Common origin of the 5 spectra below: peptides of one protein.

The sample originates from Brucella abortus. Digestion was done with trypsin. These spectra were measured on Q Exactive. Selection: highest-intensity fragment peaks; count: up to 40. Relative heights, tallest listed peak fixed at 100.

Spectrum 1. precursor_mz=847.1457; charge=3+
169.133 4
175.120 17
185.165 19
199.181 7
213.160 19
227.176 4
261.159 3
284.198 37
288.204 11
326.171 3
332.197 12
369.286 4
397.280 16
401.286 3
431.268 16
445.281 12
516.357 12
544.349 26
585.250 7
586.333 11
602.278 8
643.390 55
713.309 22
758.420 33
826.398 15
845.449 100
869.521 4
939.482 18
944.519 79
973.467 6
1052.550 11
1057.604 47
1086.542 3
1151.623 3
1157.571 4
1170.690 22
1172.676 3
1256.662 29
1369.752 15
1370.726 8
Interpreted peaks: {"y1 +R": 175.120, "y2 +I": 288.204, "y3 +L": 401.286, "y6 +GGQ": 643.390, "y7 +D": 758.420, "y8 +S": 845.449, "y9 +V": 944.519, "y10 +L": 1057.604, "y11 +L": 1170.690, "b2 +LV": 213.160, "b3 +A": 284.198, "b4 +L": 397.280, "b5 +F": 544.349, "b8 +PVE": 869.521, "b12": 1256.662, "b13 +I": 1369.752, "a2": 185.165, "a4": 369.286, "a5": 516.357, "internal-IL-CO": 199.181, "internal-IL": 227.176, "internal-LF": 261.159, "internal-PVE": 326.171, "internal-ALF": 332.197, "internal-VALF": 431.268, "internal-PVEGSD": 585.250}
Top candidate: LVALFPVEGSDQILLVSDGGQLIR
Conf.: 0.99

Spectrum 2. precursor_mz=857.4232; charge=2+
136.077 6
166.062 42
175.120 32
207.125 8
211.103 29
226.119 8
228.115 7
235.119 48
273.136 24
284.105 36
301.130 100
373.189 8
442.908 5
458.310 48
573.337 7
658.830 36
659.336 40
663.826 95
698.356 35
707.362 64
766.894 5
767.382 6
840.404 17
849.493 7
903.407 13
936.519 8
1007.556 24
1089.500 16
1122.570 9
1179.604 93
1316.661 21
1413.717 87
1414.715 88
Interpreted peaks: {"y1 +R": 175.120, "y4 +ALV": 458.310, "y5 +D": 573.337, "y7 +IY": 849.493, "y8 +S": 936.519, "y9 +A": 1007.556, "y11 +GD": 1179.604, "y12 +H": 1316.661, "y12++": 658.830, "y13 +P": 1413.717, "y13++": 707.362, "b2 +YH": 301.130, "y13-H2O++": 698.356, "y14-H2O++": 766.894, "y14-NH3++": 767.382, "a2": 273.136, "internal-HP-CO": 207.125, "internal-HP": 235.119, "immonium Y": 136.077, "y12++ isotope": 659.336, "y13 isotope": 1414.715}
Top candidate: YHPHGDASIYDALVR
Conf.: 0.99

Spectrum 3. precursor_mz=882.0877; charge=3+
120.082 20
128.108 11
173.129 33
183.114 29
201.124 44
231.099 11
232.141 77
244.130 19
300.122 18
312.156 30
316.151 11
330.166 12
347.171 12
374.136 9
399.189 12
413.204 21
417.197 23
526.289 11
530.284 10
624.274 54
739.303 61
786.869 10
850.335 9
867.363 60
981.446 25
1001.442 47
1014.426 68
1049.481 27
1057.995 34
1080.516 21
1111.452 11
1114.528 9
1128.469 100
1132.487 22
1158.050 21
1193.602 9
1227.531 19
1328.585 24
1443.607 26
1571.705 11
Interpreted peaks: {"y2 +GR": 232.141, "y3 +D": 347.171, "y5 +NY": 624.274, "y6 +D": 739.303, "y7 +Q": 867.363, "y8 +F": 1014.426, "y9 +N": 1128.469, "y10 +V": 1227.531, "y11 +T": 1328.585, "y12 +D": 1443.607, "y13 +K": 1571.705, "y17++": 1001.442, "y18++ +L": 1057.995, "y19++ +L": 1114.528, "y20++ +S": 1158.050, "b2 +VT": 201.124, "b3 +E": 330.166, "b4 +S": 417.197, "b5 +L": 530.284, "y7-NH3": 850.335, "y9-NH3": 1111.452, "y18-NH3++": 1049.481, "b2-H2O": 183.114, "b3-H2O": 312.156, "b4-H2O": 399.189, "a2": 173.129, "internal-TE": 231.099, "internal-DK": 244.130, "internal-LSD": 316.151, "immonium F": 120.082}
Top candidate: VTESLLSDIDKDTVNFQDNYDGR
Conf.: 0.99

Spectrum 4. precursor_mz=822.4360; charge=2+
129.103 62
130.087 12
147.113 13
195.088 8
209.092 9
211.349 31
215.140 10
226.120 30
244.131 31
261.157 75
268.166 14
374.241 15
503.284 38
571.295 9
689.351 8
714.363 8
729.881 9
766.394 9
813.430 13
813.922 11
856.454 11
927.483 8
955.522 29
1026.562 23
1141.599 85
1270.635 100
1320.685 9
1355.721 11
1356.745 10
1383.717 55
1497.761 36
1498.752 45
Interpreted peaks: {"y1 +K": 147.113, "y2 +N": 261.157, "y3 +L": 374.241, "y4 +E": 503.284, "y6 +AD": 689.351, "b2 +LT": 215.140, "b8": 856.454, "b9 +V": 955.522, "b10 +A": 1026.562, "b11 +D": 1141.599, "b11++": 571.295, "b12 +E": 1270.635, "b13 +L": 1383.717, "b14 +N": 1497.761, "y1-H2O": 129.103, "y1-NH3": 130.087, "y2-NH3": 244.131, "b3-H2O": 268.166, "a13": 1355.721, "parent-H2O++": 813.430, "parent-NH3++": 813.922}
Top candidate: LTALGRDEVADELNK
Conf.: 0.99

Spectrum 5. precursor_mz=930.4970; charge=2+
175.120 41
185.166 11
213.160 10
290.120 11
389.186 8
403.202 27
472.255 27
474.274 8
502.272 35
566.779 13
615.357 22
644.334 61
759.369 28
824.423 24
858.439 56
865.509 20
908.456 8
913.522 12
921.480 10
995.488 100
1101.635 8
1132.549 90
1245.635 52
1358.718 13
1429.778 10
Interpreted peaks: {"y1 +R": 175.120, "y4 +PAE": 472.255, "y6 +AT": 644.334, "y7 +D": 759.369, "y8 +V": 858.439, "y9 +H": 995.488, "y10 +H": 1132.549, "y10++": 566.779, "y11 +L": 1245.635, "y12 +I": 1358.718, "y13 +A": 1429.778, "y15++ +SM": 824.423, "b2 +VI": 213.160, "b5 +SMA": 502.272, "b6 +I": 615.357, "b8 +LH": 865.509, "b10 +HV": 1101.635, "a2": 185.166, "a5": 474.274, "parent-H2O++": 921.480, "internal-SMA": 290.120, "internal-ISMA": 403.202}
Top candidate: VISMAILHHVDATPAER
Conf.: 0.99

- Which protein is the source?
  DNA gyrase subunit A (gyrA, Q57D40).

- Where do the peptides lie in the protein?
  YHPHGDASIYDALVR (81-95), VTESLLSDIDKDTVNFQDNYDGR (134-156), LTALGRDEVADELNK (461-475), VISMAILHHVDATPAER (732-748), LVALFPVEGSDQILLVSDGGQLIR (839-862).

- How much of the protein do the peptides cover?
  94 of 922 residues (10%).